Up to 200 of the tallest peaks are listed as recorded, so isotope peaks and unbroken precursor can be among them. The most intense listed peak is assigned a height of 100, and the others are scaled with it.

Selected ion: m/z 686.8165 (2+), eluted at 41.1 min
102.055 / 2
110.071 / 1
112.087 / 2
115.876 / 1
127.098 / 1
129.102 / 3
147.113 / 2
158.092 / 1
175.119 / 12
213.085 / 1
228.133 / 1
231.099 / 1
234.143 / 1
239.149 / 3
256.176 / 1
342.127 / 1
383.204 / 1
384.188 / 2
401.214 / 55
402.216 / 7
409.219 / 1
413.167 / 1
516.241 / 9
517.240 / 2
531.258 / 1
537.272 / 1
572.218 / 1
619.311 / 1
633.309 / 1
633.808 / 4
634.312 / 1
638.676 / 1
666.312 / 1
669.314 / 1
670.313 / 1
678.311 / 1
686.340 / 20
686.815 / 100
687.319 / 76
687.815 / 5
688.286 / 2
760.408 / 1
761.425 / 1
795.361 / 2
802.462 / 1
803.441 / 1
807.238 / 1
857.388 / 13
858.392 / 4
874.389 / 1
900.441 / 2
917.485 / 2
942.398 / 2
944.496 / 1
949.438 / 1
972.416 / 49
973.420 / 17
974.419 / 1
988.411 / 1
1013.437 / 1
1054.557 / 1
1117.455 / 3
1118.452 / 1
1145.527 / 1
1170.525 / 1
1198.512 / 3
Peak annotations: 686.82 [prec++], 687.32 [prec++ isotope], 401.21 [y3], 972.42 [b8], 973.42 [b8 isotope], 857.39 [b7], 175.12 [y1], 516.24 [y4], 402.22 [y3 isotope], 687.82 [prec++ 2nd isotope], 858.39 [b7 isotope], 1198.51 [b10], 1117.46 [y9], 239.15 [b2-NH3], 384.19 [y3-NH3], 112.09 [immonium R-NH3], 102.06 [immonium E], 517.24 [y4 isotope], 974.42 [b8 2nd isotope], 213.09 [int. DP], 383.20 [y3-H2O], 988.41 [y8], 1118.45 [y9 isotope], 342.13 [int. DPE], 158.09 [y1-NH3], 256.18 [b2]
Putative IDs:
* VRENWGDDPER, almost certain
Modified residues: none
Chemical formula: C57H85N19O21
Calculated monoisotopic mass: 1371.6167 Da
Bonds covered: 5 of 10
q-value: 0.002

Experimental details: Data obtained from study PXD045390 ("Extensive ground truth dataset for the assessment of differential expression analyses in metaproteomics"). The proteins underwent trypsin digestion. For these measurements the instrument was Orbitrap Exploris 480 and fragmentation was done by HCD.